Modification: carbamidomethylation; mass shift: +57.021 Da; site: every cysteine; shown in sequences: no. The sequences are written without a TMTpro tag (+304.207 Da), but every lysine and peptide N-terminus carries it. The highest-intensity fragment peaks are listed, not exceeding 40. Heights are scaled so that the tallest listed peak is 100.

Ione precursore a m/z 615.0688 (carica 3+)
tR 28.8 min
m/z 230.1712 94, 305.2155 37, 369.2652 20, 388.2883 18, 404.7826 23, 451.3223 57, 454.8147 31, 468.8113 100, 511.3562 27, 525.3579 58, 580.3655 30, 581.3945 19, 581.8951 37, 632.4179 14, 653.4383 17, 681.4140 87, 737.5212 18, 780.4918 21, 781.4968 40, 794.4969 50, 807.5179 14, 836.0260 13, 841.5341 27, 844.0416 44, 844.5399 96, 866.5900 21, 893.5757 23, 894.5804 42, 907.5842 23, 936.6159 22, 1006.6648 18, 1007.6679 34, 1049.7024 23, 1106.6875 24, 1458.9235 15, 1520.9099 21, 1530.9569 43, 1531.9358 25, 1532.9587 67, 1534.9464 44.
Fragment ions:
- 451.32: y(1)
- 580.37: y(2)
- 681.41: y(3)
- 794.50: y(4)
- 907.58: y(5)
- 1106.69: y(7)
- 737.52: b(1)
- 369.27: b(1)^2
- 404.78: b(2)^2
- 936.62: b(3)
- 468.81: b(3)^2
- 1049.70: b(4)
- 525.36: b(4)^2
- 581.90: b(5)^2
- 632.42: b(6)^2
- 305.22: intact tag
Ranked matches:
#1 KAQIITEK 0.99
Modifications: only the fixed ones
Chemical formula: C65[13C]21H150N14[15N]6O22
Monoisotopic mass: 1842.1760 Da
Precursor mass error: +4.6 ppm
Explained intensity: 43%
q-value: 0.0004
Protein match: Reticulon-4 (Rtn4, Q99P72)
Location: 480-487
Taxon: Mus musculus
Precursor neutral mass: 1842.185 Da
Order not shown by the fragments: none

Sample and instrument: Organism: Mus musculus. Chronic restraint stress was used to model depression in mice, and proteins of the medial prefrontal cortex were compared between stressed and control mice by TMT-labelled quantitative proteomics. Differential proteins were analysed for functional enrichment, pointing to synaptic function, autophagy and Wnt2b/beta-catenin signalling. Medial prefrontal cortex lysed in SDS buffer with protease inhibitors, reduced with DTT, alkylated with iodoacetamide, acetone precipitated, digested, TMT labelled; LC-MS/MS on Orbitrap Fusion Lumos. Recorded for this sample: material: medial prefrontal cortex. Proteins were subjected to digestion with trypsin. MS/MS acquired on Orbitrap Fusion Lumos.